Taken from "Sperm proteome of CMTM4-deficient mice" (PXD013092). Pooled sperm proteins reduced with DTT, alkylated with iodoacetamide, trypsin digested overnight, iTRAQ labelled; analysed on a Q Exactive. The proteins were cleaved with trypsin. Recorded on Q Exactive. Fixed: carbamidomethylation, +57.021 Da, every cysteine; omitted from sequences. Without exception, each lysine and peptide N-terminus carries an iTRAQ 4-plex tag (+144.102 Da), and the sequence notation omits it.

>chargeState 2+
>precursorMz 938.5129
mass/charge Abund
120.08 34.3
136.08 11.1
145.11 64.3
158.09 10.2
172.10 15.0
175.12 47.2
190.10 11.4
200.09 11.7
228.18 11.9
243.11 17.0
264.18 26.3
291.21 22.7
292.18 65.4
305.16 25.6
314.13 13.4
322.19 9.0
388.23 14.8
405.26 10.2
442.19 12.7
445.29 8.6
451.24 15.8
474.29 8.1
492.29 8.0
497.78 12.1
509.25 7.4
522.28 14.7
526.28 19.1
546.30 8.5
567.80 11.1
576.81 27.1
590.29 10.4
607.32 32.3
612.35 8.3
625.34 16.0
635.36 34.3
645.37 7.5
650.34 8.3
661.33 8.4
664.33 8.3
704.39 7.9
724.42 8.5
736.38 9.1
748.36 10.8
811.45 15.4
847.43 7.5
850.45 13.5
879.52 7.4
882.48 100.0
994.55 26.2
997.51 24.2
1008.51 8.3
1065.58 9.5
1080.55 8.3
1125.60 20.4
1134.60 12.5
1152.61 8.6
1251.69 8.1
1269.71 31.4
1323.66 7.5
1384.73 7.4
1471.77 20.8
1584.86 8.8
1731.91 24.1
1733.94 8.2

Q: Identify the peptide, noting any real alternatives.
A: FISDKDASVVGFFR (confidence 99%)

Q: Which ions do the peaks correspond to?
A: imm. F 120.08; tag ion 145.11; y1-NH3 158.09; y1 175.12; a1 264.18; b1 292.18; y2-NH3 305.16; y2 322.19; int. DK 388.23; b2 405.26; y3-H2O 451.24; b3-H2O 474.29; b3 492.29; y4-NH3 509.25; y4 526.28; int. KDAS 546.30; b8-H2O^2+ 567.80; b8^2+ 576.81; int. SDKD 590.29; b4 607.32; y5 625.34; y10^2+ 635.36; b11^2+ 704.39; y6 724.42; y12^2+ 736.38; y7 811.45; b5 879.52; y8 882.48; b6 994.55; y9 997.51; b7 1065.58; b8-H2O 1134.60; b8 1152.61; y10 1269.71; y11 1384.73; y12 1471.77; y13 1584.86

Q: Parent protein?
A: Protein disulfide-isomerase A3 (Pdia3, P27773), residues 148 to 161.

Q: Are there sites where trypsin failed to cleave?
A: It contains 1, located after K5.

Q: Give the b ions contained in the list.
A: b1, b2, b3, b4, b5, b6, b7, b8 and b11.

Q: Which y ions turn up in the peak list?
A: y1, y2, y4, y5, y6, y7, y8, y9, y10, y11, y12 and y13.